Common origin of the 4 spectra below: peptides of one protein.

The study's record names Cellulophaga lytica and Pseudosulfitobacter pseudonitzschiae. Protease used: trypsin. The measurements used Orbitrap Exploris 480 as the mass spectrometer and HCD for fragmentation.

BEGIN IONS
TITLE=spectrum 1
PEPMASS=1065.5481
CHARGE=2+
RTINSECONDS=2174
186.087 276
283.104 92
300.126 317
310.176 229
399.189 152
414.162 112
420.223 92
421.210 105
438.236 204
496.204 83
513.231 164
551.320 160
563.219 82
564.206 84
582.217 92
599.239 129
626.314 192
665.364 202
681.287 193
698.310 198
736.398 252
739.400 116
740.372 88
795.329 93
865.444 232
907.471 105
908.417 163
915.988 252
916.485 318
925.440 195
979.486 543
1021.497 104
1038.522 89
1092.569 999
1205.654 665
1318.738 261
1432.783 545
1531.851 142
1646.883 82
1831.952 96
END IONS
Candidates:
1) ANNPSDVNLILNEANLQYK (99%)
Peak identities: 186.087 is b2, 283.104 is b3-NH3, 310.176 is y2, 399.189 is internal PSDV, 414.162 is internal NPSD, 420.223 is y3-H2O, 421.210 is y3-NH3, 438.236 is y3, 513.231 is internal PSDVN, 551.320 is y4, 582.217 is b6-NH3, 599.239 is b6, 626.314 is internal PSDVNL, 665.364 is y5, 681.287 is b7-NH3, 698.310 is b7, 736.398 is y6, 795.329 is b8-NH3, 865.444 is y7, 907.471 is y16-NH3++, 908.417 is b9-NH3, 915.988 is y16++, 916.485 is y16++ M+1, 925.440 is b9, 979.486 is y8, 1021.497 is b10-NH3, 1038.522 is b10, 1092.569 is y9, 1205.654 is y10, 1318.738 is y11, 1432.783 is y12, 1531.851 is y13, 1646.883 is y14

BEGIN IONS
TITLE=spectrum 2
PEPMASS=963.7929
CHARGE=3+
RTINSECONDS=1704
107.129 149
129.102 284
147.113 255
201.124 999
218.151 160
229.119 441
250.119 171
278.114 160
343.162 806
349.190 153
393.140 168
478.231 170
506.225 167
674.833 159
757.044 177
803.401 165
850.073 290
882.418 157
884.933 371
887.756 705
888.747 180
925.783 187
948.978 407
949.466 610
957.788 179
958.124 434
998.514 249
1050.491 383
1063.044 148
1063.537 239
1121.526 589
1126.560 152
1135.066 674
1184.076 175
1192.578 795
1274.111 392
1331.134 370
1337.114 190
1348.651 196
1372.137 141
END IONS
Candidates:
1) DINYDGSEVKYSAVNIATGEREEMAK (99%)
Peak identities: 129.102 is y1-H2O, 147.113 is y1, 201.124 is a2, 218.151 is y2, 229.119 is b2, 250.119 is internal NY-CO, 278.114 is internal NY, 343.162 is b3, 349.190 is y3, 393.140 is internal NYD, 478.231 is y4, 506.225 is b4, 674.833 is y12++, 803.401 is y15++, 884.933 is b16++, 887.756 is y24+++, 948.978 is y17++, 957.788 is p-H2O+++, 958.124 is p-NH3+++, 998.514 is y18++, 1050.491 is y9, 1063.044 is y19++, 1063.537 is y19++ M+1, 1121.526 is b10, 1126.560 is y21-NH3++, 1135.066 is y21++, 1184.076 is y22-NH3++, 1192.578 is y22++, 1274.111 is y23++, 1331.134 is y24++, 1348.651 is y12, 1372.137 is b25++

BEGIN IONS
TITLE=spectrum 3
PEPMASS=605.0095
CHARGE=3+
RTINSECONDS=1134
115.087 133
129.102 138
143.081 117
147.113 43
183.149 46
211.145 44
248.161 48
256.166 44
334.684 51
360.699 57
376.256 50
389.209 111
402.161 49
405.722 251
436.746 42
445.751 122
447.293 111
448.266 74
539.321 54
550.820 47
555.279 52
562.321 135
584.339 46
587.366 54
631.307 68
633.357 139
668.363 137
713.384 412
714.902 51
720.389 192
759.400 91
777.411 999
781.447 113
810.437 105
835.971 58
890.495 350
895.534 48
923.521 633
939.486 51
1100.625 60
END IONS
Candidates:
1) AALEKAEPLLGSADAKTK (99%)
Peak identities: 115.087 is a2, 129.102 is y1-H2O, 143.081 is b2, 147.113 is y1, 183.149 is internal PL-CO, 211.145 is internal PL, 248.161 is y2, 256.166 is b3, 360.699 is y7++, 376.256 is y3, 389.209 is y8++, 405.722 is b8++, 436.746 is y9-H2O++, 445.751 is y9++, 447.293 is y4, 539.321 is internal PLLGSA, 550.820 is y11++, 562.321 is y5, 584.339 is b6, 633.357 is y6, 713.384 is b7, 714.902 is y14++, 720.389 is y7, 759.400 is y8-H2O, 777.411 is y8, 810.437 is b8, 835.971 is y16++, 890.495 is y9, 923.521 is b9, 1100.625 is y11

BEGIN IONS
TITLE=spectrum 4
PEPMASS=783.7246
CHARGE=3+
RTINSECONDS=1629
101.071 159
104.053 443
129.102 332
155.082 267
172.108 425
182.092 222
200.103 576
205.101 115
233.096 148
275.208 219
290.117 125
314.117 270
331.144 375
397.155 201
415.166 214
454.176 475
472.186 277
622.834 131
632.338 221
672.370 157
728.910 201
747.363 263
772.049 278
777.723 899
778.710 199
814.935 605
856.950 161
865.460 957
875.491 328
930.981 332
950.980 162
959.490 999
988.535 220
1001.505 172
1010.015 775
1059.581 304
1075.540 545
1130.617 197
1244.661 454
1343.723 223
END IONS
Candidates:
1) QAMTGMTGDIVNAAIKDNNEKK (99%)
Peak identities: 101.071 is a1, 104.053 is Imm-M, 129.102 is y1-H2O, 172.108 is a2, 182.092 is b2-H2O, 200.103 is b2, 205.101 is internal MT-CO, 233.096 is internal MT, 275.208 is y2, 290.117 is internal MTG, 314.117 is b3-NH3, 331.144 is b3, 415.166 is b4-NH3, 472.186 is b5-NH3, 622.834 is y11++, 632.338 is y5, 672.370 is y12++, 728.910 is y13++, 747.363 is y6, 777.723 is p-H2O+++, 814.935 is y15++, 856.950 is y16-NH3++, 865.460 is y16++, 930.981 is y17++, 950.980 is y18-NH3++, 959.490 is y18++, 988.535 is y8, 1001.505 is y19-NH3++, 1010.015 is y19++, 1059.581 is y9, 1075.540 is y20++, 1130.617 is y10, 1244.661 is y11, 1343.723 is y12

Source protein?
Tetratricopeptide TPR_1 repeat-containing protein (Celly_2415, F0RHG6, Cellulophaga lytica).

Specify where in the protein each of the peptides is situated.
AALEKAEPLLGSADAKTK (42-59), QAMTGMTGDIVNAAIKDNNEKK (110-131), DINYDGSEVKYSAVNIATGEREEMAK (178-203), ANNPSDVNLILNEANLQYK (256-274).

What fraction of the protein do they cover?
The protein has 421 residues and they cover 85 of them (20%).